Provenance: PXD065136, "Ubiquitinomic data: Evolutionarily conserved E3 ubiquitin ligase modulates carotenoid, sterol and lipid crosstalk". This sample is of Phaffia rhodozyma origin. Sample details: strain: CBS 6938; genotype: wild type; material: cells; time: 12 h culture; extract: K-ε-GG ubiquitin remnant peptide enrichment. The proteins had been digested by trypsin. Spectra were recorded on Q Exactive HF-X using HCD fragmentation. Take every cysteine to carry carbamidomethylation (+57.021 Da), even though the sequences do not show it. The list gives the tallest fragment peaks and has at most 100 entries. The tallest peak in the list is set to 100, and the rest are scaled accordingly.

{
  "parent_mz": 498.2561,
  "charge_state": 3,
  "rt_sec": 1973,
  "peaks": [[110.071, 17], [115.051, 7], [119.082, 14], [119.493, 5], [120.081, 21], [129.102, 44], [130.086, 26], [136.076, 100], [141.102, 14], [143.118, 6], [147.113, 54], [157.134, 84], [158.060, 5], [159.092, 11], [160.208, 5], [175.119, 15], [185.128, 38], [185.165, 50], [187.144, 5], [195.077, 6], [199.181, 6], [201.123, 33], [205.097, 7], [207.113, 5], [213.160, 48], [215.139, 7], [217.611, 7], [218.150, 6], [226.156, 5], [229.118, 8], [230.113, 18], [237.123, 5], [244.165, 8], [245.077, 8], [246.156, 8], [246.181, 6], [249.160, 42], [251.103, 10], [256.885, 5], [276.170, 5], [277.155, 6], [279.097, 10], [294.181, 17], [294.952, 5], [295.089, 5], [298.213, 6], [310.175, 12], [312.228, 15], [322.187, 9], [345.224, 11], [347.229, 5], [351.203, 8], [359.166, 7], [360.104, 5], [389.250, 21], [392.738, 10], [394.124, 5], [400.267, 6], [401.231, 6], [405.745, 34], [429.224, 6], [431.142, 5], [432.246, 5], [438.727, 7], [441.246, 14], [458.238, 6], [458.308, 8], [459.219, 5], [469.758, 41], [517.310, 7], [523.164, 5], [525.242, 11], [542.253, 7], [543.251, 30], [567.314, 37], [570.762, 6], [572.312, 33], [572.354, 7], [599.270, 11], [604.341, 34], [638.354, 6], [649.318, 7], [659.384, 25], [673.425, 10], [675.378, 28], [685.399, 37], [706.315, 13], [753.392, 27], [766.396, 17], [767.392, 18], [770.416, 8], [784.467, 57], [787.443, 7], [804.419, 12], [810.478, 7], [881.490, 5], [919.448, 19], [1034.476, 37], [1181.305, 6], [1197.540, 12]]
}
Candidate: SRDPSYQSNLVAR
ID confidence: secure, 99%
Alternative assignments: none close
Mods: none | Elemental formula: C62H101N21O22 | Backbone bonds with an ion: 9 of 12 | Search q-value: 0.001 | Order not shown by the fragments: S1-D3, P4-S5
Labelled peaks: 175.119 (y1+ +R); 246.156 (y2+ +A); 345.224 (y3+ +V); 458.308 (y4+ +L); 572.354 (y5+ +N); 659.384 (y6+ +S); 787.443 (y7+ +Q); 359.166 (b3+ +SRD); 543.251 (b5+ +PS); 706.315 (b6+ +Y); 770.416 (y7-NH3+); 525.242 (b5-H2O+); 136.076 (Y immonium)
Probable co-eluting peptide: IVVLGDRPK [z=2] - 147.113 (y1+); 213.160 (b2+); 244.165 (y2+); 312.228 (b3+); 400.267 (y3+); 572.312 (y5+); 685.399 (y6+); 784.467 (y7+)